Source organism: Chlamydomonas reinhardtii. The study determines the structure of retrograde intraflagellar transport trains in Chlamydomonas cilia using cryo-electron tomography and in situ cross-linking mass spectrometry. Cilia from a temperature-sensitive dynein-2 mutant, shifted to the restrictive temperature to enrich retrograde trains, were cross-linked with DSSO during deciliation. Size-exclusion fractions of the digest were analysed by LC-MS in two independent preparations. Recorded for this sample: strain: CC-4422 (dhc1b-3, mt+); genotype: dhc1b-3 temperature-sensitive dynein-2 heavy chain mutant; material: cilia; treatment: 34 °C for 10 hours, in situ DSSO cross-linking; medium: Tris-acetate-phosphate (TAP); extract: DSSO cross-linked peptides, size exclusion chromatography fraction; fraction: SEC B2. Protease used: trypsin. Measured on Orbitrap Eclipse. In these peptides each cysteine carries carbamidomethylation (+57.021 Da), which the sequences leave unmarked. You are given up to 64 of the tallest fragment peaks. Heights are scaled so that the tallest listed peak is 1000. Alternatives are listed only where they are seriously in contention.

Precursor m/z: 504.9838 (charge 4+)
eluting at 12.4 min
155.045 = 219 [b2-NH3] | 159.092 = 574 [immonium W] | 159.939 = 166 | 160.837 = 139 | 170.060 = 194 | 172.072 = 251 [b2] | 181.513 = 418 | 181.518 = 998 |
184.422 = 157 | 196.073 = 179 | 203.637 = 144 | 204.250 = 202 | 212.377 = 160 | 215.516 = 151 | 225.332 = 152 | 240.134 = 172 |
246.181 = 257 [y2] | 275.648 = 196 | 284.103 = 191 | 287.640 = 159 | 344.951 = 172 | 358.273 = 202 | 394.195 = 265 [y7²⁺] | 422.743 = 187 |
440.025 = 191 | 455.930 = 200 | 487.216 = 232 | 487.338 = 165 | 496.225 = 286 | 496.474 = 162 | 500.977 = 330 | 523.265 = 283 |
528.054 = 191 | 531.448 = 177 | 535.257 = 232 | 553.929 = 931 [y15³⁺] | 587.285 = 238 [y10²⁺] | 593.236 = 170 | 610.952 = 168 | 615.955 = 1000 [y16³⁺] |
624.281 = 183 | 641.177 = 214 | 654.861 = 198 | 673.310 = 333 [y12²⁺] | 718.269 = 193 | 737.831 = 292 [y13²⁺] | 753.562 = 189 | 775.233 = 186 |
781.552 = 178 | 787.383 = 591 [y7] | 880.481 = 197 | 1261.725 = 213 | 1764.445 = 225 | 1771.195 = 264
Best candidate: GNWGKEGDEEKPEGEEVK (0.90)
Chemical formula: C85H129N23O34 | Monoisotopic mass: 2015.9072 Da | Matched intensity: 35% | Neutral mass: 2015.906 Da | Stretches of unproven order: G1-N2, G4-K5, G7-D8, E9-K11, P12-E16, V17-K18